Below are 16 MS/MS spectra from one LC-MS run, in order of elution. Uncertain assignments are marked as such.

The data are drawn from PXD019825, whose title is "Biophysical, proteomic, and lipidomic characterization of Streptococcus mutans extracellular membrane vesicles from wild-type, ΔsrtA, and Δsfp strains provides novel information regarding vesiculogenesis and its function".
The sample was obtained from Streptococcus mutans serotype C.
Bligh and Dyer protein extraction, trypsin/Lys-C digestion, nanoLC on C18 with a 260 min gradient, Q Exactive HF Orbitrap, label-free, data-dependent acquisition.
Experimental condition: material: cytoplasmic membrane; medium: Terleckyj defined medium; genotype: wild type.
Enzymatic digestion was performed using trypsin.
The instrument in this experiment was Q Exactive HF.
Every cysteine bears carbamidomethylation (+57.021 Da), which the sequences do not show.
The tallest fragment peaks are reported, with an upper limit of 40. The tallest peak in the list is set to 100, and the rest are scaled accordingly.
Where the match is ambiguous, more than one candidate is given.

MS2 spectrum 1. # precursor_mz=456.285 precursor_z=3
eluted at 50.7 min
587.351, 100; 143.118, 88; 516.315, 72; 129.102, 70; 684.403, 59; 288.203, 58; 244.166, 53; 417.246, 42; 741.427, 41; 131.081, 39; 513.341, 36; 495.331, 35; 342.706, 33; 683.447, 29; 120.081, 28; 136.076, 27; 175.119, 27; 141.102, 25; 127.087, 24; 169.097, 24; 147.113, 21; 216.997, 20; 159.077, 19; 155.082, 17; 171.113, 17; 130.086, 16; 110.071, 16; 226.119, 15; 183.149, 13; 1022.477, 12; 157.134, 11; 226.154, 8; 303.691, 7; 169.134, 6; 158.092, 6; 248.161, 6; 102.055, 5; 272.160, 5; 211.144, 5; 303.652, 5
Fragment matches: none
Best candidate: unidentified

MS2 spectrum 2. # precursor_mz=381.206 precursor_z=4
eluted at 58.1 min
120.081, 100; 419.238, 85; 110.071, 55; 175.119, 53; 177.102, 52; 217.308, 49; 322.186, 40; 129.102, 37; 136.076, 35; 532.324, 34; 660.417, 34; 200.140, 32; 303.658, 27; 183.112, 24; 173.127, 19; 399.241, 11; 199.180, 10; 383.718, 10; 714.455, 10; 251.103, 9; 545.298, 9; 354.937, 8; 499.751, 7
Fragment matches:
y1 +R 175.119
y2 +F 322.186
y3 +P 419.238
y4 +L 532.324
y5 +K 660.417
y6++ +H 399.241
y8++ +EY 545.298
a2 200.140
imm(H) 110.071
imm(F) 120.081
imm(Y) 136.076
Best candidate: NLGFEYHKLPFR selected as M+1
Match confidence: fairly high
Also possible: none found
Explained intensity: 65%
Stretches of unproven order: N1-F4, E5-Y6

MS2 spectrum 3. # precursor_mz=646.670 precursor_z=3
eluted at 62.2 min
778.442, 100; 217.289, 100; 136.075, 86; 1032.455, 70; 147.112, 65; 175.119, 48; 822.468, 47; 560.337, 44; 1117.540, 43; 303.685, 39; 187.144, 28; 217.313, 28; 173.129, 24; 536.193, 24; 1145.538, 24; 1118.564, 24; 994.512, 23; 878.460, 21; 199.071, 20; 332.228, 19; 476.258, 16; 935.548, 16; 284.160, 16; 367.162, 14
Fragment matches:
y1 +K 147.112
y3 +KG 332.228
y5 +LD 560.337
y7 +YV 822.468
y8 +I 935.548
b3-H2O 284.160
a2 173.129
imm(Y) 136.075
Best candidate: LSTIQDANCIYVLDKGK
Match confidence: fairly high
Also possible: none found
Explained intensity: 34%
Stretches of unproven order: L1-C9, Y11-V12, L13-D14, K15-G16

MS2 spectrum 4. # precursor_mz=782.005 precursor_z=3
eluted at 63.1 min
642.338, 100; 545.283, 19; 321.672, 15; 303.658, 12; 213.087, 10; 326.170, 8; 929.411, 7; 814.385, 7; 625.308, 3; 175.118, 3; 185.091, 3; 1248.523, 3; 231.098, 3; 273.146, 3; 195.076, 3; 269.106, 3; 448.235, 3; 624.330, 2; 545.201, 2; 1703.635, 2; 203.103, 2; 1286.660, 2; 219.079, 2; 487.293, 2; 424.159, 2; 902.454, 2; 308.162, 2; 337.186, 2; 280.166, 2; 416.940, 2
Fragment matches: none
Best candidate: no confident match

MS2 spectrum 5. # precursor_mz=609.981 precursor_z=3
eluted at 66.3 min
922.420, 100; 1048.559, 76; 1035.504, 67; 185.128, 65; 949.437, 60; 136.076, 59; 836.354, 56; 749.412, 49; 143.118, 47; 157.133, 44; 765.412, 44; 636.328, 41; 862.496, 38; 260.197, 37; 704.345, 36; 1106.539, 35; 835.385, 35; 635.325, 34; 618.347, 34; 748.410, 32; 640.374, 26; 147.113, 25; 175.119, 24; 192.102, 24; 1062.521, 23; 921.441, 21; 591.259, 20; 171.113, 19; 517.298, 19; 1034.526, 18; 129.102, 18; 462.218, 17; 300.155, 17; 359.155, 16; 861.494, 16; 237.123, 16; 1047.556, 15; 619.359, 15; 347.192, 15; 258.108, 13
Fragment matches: none
Best candidate: no peptide assigned

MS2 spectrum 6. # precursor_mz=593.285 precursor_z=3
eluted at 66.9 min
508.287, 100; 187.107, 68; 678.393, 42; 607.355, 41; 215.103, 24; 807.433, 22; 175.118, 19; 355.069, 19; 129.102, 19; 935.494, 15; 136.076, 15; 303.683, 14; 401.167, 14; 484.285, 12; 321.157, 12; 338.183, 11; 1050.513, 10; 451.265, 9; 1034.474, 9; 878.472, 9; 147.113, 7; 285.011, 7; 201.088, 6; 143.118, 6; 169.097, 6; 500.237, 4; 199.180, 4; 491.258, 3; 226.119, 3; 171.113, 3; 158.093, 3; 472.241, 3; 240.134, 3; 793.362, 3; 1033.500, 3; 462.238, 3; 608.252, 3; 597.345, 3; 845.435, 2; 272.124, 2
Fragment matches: none
Best candidate: unknown

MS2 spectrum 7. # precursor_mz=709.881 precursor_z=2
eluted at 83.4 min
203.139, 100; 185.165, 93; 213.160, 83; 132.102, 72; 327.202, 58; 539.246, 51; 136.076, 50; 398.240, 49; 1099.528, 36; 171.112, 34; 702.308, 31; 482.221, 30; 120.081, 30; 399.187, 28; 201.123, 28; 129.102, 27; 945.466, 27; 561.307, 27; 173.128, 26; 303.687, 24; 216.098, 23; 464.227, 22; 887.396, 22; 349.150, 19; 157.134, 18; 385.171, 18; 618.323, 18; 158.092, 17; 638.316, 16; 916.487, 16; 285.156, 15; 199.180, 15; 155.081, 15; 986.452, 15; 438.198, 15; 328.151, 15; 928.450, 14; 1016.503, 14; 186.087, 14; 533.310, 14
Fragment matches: none
Best candidate: unidentified

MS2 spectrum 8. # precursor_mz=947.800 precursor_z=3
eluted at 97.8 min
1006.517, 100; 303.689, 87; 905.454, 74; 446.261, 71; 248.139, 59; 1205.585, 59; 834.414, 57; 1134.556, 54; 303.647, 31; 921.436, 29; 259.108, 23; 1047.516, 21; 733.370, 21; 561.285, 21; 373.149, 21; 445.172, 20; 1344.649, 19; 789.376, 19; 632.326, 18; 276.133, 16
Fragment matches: none
Best candidate: no confident match

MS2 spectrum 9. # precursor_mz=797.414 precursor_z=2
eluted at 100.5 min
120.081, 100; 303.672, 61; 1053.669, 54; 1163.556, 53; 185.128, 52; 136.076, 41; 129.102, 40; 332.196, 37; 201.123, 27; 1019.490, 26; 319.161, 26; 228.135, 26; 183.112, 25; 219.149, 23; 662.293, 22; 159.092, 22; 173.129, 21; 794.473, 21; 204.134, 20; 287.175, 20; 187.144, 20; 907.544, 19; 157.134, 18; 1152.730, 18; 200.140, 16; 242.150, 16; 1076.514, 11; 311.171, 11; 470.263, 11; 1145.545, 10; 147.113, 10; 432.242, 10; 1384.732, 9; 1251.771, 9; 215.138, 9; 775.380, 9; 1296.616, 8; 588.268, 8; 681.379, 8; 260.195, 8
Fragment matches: none
Best candidate: not identified

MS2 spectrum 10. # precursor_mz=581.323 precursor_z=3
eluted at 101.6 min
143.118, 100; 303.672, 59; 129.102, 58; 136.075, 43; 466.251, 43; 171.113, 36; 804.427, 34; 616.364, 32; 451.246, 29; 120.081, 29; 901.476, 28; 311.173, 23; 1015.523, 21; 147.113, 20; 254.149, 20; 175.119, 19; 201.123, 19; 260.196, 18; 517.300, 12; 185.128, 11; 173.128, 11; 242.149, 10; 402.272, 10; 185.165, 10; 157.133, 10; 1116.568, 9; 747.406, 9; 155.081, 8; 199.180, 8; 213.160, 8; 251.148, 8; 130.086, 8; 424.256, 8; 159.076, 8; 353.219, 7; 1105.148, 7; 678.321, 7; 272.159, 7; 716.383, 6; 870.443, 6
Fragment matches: none
Best candidate: unassigned

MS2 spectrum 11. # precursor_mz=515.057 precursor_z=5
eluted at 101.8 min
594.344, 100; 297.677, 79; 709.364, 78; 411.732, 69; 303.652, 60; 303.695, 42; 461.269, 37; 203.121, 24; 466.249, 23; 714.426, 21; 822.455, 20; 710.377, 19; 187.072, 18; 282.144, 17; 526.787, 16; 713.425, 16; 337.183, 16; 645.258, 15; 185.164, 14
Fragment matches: none
Best candidate: no confident match

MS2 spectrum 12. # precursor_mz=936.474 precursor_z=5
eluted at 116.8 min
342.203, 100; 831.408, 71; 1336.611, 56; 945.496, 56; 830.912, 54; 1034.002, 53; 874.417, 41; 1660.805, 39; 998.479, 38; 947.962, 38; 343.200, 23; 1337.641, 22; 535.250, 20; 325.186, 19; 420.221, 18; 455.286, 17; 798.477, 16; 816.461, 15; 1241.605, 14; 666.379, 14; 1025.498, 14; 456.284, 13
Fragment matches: none
Best candidate: no reliable match

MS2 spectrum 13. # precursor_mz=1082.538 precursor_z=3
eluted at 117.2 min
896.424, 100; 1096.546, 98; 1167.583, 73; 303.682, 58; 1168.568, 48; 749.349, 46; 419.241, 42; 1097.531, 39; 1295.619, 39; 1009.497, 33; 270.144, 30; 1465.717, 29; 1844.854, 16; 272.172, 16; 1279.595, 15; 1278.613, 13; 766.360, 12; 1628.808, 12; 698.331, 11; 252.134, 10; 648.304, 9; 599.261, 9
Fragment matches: none
Best candidate: none found

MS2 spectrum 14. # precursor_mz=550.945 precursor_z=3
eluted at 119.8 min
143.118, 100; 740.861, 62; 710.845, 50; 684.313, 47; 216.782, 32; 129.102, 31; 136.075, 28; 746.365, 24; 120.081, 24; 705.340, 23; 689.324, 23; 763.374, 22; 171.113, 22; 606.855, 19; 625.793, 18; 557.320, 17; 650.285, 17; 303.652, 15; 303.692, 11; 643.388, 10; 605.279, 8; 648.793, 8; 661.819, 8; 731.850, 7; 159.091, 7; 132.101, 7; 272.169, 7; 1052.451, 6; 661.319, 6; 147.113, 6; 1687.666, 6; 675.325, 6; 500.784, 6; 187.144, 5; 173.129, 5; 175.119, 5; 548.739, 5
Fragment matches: none
Best candidate: no reliable match

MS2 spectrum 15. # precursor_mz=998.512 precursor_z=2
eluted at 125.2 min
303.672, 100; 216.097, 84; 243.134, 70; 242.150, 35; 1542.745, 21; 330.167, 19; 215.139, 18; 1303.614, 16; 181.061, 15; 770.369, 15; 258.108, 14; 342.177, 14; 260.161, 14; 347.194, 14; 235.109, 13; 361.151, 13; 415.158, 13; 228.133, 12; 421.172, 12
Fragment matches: none
Best candidate: none found

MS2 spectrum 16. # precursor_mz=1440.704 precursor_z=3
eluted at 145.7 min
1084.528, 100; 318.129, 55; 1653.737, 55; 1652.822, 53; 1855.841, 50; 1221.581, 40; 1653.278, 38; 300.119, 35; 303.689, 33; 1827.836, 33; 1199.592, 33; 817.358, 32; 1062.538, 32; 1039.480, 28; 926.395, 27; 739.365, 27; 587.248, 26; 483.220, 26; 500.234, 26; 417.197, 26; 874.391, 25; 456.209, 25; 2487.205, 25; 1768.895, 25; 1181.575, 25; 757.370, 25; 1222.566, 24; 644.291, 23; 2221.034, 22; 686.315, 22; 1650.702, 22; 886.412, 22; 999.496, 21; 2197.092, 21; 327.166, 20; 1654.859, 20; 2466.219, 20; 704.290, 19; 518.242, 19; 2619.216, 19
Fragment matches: none
Best candidate: no confident match